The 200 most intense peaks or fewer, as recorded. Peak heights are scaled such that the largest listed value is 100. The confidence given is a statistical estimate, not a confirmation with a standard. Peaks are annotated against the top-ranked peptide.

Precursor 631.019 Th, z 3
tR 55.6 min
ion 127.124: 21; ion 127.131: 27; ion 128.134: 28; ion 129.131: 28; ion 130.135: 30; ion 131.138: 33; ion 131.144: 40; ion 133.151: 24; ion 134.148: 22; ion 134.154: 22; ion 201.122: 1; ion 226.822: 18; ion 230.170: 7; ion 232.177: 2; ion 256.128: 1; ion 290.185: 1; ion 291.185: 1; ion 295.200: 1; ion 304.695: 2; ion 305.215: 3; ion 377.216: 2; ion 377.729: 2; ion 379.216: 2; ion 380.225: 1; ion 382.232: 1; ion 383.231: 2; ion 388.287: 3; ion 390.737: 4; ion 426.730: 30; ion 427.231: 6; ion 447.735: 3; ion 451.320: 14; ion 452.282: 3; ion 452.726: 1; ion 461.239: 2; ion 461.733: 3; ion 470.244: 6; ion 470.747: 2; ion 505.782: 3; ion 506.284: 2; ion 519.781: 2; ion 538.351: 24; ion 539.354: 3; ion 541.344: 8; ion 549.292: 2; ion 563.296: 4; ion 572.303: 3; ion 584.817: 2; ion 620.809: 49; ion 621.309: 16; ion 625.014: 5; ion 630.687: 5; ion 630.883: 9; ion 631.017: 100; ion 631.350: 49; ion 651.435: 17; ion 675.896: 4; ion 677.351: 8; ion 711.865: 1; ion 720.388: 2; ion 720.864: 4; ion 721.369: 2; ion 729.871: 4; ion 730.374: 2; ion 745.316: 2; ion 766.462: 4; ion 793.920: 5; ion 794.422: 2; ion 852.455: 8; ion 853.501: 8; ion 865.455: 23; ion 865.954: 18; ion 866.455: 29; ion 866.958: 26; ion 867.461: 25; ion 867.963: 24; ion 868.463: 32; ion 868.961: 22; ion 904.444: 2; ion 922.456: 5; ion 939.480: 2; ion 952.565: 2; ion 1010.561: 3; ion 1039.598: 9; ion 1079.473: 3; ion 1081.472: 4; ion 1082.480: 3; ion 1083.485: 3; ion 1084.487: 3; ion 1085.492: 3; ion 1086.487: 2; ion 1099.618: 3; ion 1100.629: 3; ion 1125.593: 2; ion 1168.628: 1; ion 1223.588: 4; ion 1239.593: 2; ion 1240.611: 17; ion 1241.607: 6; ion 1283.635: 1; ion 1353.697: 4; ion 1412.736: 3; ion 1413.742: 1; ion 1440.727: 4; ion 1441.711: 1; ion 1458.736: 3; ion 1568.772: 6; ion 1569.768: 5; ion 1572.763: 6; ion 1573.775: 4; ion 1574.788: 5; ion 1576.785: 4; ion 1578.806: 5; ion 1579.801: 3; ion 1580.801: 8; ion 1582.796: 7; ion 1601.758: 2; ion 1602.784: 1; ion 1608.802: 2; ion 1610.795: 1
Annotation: 127.124 reporter ion; 127.131 reporter ion; 128.134 reporter ion; 129.131 reporter ion; 130.135 reporter ion; 131.138 reporter ion; 131.144 reporter ion; 133.151 reporter ion; 134.148 reporter ion; 134.154 reporter ion; 201.122 internal LS; 304.695 b2++; 305.215 whole tag; 426.730 b4++; 427.231 b4++ isotope; 451.320 y1; 452.282 b1; 461.239 b5-H2O++; 461.733 b5-NH3++; 470.244 b5++; 470.747 b5++ isotope; 519.781 b6++; 538.351 y2; 539.354 y2 isotope; 563.296 b7++; 620.809 b8++; 621.309 b8++ isotope; 625.014 precursor-H2O+++; 631.017 precursor+++; 631.350 precursor+++ isotope; 651.435 y3; 677.351 b9++; 711.865 b10-H2O++; 720.388 y10++; 720.864 b10++; 721.369 b10++ isotope; 766.462 y4; 852.455 b4; 853.501 y5; 922.456 b5-NH3; 939.480 b5; 952.565 y6; 1039.598 y7; 1125.593 b7; 1223.588 b8-NH3; 1240.611 b8; 1241.607 b8 isotope; 1353.697 b9; 1412.736 a10; 1413.742 a10 isotope; 1440.727 b10
Assignment: [TMTpro]-FREDSVSDLSK[TMTpro] - 99%
Modifications: a TMTpro tag on the N-terminus and a TMTpro tag on K11
Molecular formula: C70[13C]14H137N17[15N]4O27
Intensity explained: 64%
Backbone bonds with an ion: 9 of 10
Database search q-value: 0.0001
Protein: Uncharacterized protein (Bd1978, Q6MLM9)
Location: 140-150
Organism: Bdellovibrio bacteriovorus

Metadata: Derived from Bdellovibrio bacteriovorus HD100. The sample: strain: HD100 and K-12 MG1655; material: cell pellet; genotype: wild type; medium: Ca/HEPES buffer. Enzymatic digestion was performed using trypsin. Spectra from Orbitrap Fusion Lumos.